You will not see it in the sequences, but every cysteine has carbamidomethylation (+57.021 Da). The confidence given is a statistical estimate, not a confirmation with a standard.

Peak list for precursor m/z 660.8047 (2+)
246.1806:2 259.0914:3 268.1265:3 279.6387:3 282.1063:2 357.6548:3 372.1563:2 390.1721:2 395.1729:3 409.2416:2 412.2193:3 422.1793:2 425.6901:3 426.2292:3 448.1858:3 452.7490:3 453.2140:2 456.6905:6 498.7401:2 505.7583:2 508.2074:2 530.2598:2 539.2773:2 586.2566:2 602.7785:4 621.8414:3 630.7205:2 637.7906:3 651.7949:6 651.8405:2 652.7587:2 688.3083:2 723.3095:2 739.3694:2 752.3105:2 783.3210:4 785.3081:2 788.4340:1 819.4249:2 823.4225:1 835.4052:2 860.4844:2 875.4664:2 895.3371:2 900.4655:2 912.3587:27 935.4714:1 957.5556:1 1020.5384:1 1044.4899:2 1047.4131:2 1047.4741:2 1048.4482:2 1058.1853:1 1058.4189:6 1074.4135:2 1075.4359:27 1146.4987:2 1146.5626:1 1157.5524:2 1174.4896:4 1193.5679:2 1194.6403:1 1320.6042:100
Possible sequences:
1) [-17.0265]-QSPSDREEYVK [0.95]
PTMs: cyclisation to pyroglutamate on the N-terminus
Theoretical neutral mass: 1319.5994 Da
Intensity explained: 66%
From protein: Anoctamin-1 (Ano1, Q8BHY3)
Protein positions: 672-682
Protein's organism: Mus musculus
Order not fixed by the main ion series: Q1-D5, R6-E7
Interpreted peaks: y(2) 246.1806, a(3) 268.1265, y(3) 409.2416, y(6)²⁺ 412.2193, b(8)²⁺ 456.6905, precursor-H2O²⁺ 651.7949, b(7) 783.3210, y(6) 823.4225, b(8)-NH3 895.3371, b(8) 912.3587, b(9)-NH3 1058.4189, b(9) 1075.4359, a(10) 1146.4987, b(10) 1174.4896, precursor 1320.6042

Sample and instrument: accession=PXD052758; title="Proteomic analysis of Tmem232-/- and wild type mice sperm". Source species: Mus musculus. Conditions of this sample: material: sperm from caudal epididymis; time: 8 weeks old; multiplexed genotypes: Tmem232 knockout and wild type. Proteins were proteolysed with trypsin. Source instrument: timsTOF Pro. Fragment m/z values are singly charged equivalents where a charge could be assigned, and as recorded otherwise.